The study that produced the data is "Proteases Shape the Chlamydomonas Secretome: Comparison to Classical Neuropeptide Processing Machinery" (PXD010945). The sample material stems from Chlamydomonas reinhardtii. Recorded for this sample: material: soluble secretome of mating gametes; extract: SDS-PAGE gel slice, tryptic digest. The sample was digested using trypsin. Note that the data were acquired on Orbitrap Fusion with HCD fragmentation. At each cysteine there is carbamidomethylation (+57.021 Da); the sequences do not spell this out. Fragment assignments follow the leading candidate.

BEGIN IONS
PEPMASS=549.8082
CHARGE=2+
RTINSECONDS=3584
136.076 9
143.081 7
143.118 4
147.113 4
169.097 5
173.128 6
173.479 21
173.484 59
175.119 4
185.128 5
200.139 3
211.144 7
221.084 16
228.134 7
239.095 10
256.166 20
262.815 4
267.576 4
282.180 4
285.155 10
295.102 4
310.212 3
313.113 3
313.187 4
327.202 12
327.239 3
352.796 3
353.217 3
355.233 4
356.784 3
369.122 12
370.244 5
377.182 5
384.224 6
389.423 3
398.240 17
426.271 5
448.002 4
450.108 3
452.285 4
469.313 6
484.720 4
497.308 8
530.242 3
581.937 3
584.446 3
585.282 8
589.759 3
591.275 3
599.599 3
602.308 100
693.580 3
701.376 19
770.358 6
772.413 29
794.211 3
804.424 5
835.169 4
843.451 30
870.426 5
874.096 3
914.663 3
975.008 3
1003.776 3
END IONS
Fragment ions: b2 (143.081), internal PA (169.097), y1 (175.119), internal AL (185.128), b3 (256.166), b4 (327.202), internal LAAV (355.233), a5 (370.244), b5 (398.240), a6 (469.313), b6 (497.308), y5-NH3 (585.282), y5 (602.308), y6 (701.376), y7 (772.413), y8 (843.451)
Proposed sequence: AALAAVPAVCR - near certain, 99%
Modifications: only the fixed ones
Formula: C47H83N15O13S
Calculated monoisotopic mass: 1097.6015 Da
Mass error: +0.3 ppm
Intensity explained: 48%
Cleavages seen: 6 of 10
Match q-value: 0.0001
Neutral mass: 1097.602 Da